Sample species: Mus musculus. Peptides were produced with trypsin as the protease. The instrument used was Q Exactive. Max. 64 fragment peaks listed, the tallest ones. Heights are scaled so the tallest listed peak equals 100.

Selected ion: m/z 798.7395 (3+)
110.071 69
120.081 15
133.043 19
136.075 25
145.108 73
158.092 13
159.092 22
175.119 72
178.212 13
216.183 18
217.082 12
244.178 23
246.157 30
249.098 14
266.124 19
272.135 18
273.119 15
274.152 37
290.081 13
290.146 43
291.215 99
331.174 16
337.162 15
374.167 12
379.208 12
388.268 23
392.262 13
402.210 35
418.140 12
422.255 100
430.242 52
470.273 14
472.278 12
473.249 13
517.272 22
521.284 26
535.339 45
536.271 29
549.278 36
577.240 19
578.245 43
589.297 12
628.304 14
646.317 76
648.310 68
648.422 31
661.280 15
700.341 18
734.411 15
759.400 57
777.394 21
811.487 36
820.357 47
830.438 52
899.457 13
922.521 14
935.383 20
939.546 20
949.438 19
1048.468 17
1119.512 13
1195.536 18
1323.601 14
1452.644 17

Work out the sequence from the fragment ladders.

For the precursor at m/z 798.7395 in charge state 3+, the neutral mass is 2393.197 Da.

y ions in order from the C-terminus, measured from water plus a proton (19.018):
y1 291.215: +272.197 = K(+144.10)
y2 422.255: +131.040 = M
y3 535.339: +113.084 = L/I
y4 648.422: +113.083 = L/I
y5 811.487: +163.065 = Y
y6 939.546: +128.059 = Q
MH+ exceeds the last y ion by 1454.66, corresponding to an unassigned stretch

b-ion series, N-terminus onward, starting at 1.007 (a proton):
b1 244.178: +243.171 = V with the terminal +144.10
b 430.242: +186.064 = tentatively W, or A + D, or E + G, order unknown
b 517.272: +87.030 = S
b 646.317: +129.045 = E
b 759.400: +113.083 = L/I
b 830.438: +71.038 = A
b 1119.512: +289.074 = tentatively C(+57.02) + E, order unknown

Joining the ladders at b 1119.512 and y 939.546: 336.15 = an unassigned stretch

That gives (+144.10)-V[gap 186.064]SELA[gap 289.074][gap 336.15]QYLLMK(+144.10); these steps do not settle the rest. Leu and Ile weigh the same, so both are written L.

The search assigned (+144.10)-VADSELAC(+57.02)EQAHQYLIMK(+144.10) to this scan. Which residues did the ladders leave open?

Gap 186.064 -> AD (186.064)
Gap 289.074 -> C(+57.02)E (289.073)
Gap 336.15 -> QAH (336.155)
Peptide mass: 2393.196 Da (calculated).

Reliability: 99%
Annotated peaks: {"Imm-H": 110.07, "Imm-C(cam)": 133.04, "Imm-Y": 136.08, "tag ion": 145.11, "a1": 216.18, "internal-SE": 217.08, "b1": 244.18, "internal-HQ": 266.12, "internal-C(+57.02)E": 290.08, "y1": 291.22, "internal-QAH": 337.16, "internal-C(+57.02)EQ": 418.14, "y2": 422.26, "b3": 430.24, "y6++": 470.27, "b4": 517.27, "y3": 535.34, "b5-H2O": 628.30, "b5": 646.32, "y4": 648.42, "b6": 759.40, "y5": 811.49, "b7": 830.44, "y6-NH3": 922.52, "y6": 939.55, "b9": 1119.51}